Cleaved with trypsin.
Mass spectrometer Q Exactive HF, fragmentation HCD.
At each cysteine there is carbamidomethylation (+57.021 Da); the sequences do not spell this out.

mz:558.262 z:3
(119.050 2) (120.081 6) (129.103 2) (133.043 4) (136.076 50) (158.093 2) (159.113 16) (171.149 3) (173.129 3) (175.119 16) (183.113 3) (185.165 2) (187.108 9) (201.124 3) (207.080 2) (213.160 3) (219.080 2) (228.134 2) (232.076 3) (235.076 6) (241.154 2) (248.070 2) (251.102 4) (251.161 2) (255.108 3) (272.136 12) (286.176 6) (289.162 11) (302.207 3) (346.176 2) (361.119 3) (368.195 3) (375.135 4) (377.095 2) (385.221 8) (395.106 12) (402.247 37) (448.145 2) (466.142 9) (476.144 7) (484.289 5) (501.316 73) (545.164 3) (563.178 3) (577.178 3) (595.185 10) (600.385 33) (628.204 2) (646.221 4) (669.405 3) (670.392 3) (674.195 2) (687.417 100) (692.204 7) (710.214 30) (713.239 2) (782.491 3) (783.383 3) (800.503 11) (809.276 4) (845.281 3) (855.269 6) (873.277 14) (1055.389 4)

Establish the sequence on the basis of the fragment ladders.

Precursor m/z 558.262, charge 3+, neutral mass 1671.764 Da.

y-ion ladder, read starting at the C-terminus, from H2O plus a proton (19.018):
y1 175.119: +156.101 = R
y2 289.162: +114.043 = N
y3 402.247: +113.085 = L/I
y4 501.316: +99.069 = V
y5 600.385: +99.069 = V
y6 687.417: +87.032 = S
y7 800.503: +113.086 = L/I
Going from the last y ion to the whole peptide (MH+): 872.27 = an unassigned stretch

b series (read from the N-terminus; start 1.007, a proton):
b2 235.076: +234.069 = a gap consistent with M(+15.99) + S
b3 395.106: +160.030 = C(+57.02)
b4 466.142: +71.036 = A
b5 595.185: +129.043 = E
b6 710.214: +115.029 = D
b7 873.277: +163.063 = Y

Partial sequence: [gap 234.069]CAEDYLSVVLNR. L = Leu or Ile.

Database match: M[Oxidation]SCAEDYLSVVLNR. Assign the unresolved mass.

234.069 = M[Oxidation]S (calculated 234.067)
Peptide mass: 1671.760 Da (calculated).

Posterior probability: 0.99
Annotated peaks:
C(cam) immonium	133.043
Y immonium	136.076
y1-NH3	158.093
internal SV-CO	159.113
internal LS-CO	173.129
y1	175.119
internal LS-H2O	183.113
internal VL-CO	185.165
internal SV	187.108
internal LS	201.124
a2	207.080
internal VL	213.160
internal LN	228.134
internal CA	232.076
b2	235.076
internal SC	248.070
y4^2	251.161
y2-NH3	272.136
internal SVV	286.176
y2	289.162
internal CAE	361.119
b3-H2O	377.095
y3-NH3	385.221
b3	395.106
y3	402.247
b4	466.142
internal CAED	476.144
y4-NH3	484.289
y4	501.316
b5-H2O	577.178
b5	595.185
y5	600.385
y6-H2O	669.405
y6-NH3	670.392
y6	687.417
b6-H2O	692.204
b6	710.214
y7-H2O	782.491
y7	800.503
b7-CH4SO	809.276
a7	845.281
b7-H2O	855.269
b7	873.277
b9-H2O	1055.389